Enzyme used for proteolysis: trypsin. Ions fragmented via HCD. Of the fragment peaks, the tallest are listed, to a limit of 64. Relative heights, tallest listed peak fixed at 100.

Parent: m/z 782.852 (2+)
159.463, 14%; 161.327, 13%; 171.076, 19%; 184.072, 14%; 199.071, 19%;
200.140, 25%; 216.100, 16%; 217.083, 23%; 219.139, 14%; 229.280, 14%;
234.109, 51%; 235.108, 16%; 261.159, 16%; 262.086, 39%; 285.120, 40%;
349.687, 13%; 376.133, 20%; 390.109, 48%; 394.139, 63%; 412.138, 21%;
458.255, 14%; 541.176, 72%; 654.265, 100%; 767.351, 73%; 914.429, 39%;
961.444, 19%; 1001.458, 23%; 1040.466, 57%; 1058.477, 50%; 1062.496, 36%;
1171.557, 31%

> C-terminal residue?
N = asparagine.

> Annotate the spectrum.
[(234.109, "y2"), (394.139, "y3"), (412.138, "b3"), (541.176, "b4"), (654.265, "b5"), (767.351, "b6"), (914.429, "b7"), (1001.458, "b8"), (1058.477, "b9"), (1171.557, "b10"), (216.100, "y2-H2O"), (217.083, "y2-NH3"), (376.133, "y3-H2O"), (1040.466, "b9-H2O"), (235.108, "int FS"), (261.159, "int IF"), (262.086, "int C[+57.0215]T")]

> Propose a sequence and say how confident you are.
C[+57.0215]NHEIIFSGIC[+57.0215]TN
Certainty: near certain

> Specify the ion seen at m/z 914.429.
The m/z 914.429 peak is b7, meaning the first 7 residues (CNHEIIF), charge 1+.

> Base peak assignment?
The ion b5 accounts for m/z 654.265: the first 5 residues (CNHEI), charge 1+.

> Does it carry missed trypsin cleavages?
No, none.

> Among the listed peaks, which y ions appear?
y2 and y3.